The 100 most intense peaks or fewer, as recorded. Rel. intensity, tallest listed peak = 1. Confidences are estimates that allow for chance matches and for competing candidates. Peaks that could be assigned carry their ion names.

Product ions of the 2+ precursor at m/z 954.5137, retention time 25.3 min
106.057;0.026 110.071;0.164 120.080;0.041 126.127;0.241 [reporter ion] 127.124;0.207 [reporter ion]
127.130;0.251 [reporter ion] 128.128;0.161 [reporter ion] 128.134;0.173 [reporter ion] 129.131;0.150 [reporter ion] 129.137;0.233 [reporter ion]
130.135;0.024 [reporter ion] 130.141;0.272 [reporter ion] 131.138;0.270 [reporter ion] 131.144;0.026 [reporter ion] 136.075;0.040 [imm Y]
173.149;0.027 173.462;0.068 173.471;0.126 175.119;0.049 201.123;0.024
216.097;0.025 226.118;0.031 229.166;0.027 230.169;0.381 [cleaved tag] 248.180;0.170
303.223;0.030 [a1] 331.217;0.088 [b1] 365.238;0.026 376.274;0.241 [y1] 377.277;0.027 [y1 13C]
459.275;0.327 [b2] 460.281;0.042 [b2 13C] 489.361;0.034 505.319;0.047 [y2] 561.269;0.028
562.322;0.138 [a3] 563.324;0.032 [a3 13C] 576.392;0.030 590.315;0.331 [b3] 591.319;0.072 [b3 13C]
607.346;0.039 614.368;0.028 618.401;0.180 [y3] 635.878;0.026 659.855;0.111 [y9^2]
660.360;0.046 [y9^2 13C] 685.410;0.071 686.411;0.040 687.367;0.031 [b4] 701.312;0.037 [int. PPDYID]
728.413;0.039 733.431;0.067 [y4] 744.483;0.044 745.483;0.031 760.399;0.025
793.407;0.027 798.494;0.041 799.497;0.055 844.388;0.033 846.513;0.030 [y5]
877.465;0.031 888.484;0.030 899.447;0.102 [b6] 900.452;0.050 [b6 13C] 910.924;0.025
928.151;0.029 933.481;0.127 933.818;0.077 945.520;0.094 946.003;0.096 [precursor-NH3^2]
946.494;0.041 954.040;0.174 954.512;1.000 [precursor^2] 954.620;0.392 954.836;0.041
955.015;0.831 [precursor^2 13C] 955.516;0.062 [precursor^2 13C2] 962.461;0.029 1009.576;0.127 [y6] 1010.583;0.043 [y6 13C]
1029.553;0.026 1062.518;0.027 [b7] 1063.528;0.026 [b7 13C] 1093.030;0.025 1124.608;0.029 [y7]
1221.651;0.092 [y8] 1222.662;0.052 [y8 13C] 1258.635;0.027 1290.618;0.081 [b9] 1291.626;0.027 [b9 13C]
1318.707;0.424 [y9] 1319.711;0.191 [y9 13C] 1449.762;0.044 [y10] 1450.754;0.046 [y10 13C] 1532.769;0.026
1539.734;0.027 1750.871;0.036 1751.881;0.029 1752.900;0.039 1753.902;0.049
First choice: [+229.1629]-TQMPPDYIDLEK[+229.1629]
Confidence: 99%
Chemical formula: C80[13C]8H140N16[15N]2O26S
Calculated monoisotopic mass: 1907.0116 Da
Mass error: +0.7 ppm
Intensity explained: 73%
Protein match: Putative golgi vesicle protein (CTHT_0032960, G0S5H3)
Measured neutral mass: 1907.013 Da
Order taken from the database: none

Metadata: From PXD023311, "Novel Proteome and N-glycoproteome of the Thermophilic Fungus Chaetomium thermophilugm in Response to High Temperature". The sample was obtained from Thermochaetoides thermophila. Experimental condition: strain: CGMCC 3.17990; material: mycelium; medium: CCM medium; time: 3 days growth; temperature: 30, 50 and 55 °C mixed in one TMT set; fraction: 13. Digestion was done with trypsin. Spectra were recorded on Q Exactive Plus using HCD fragmentation.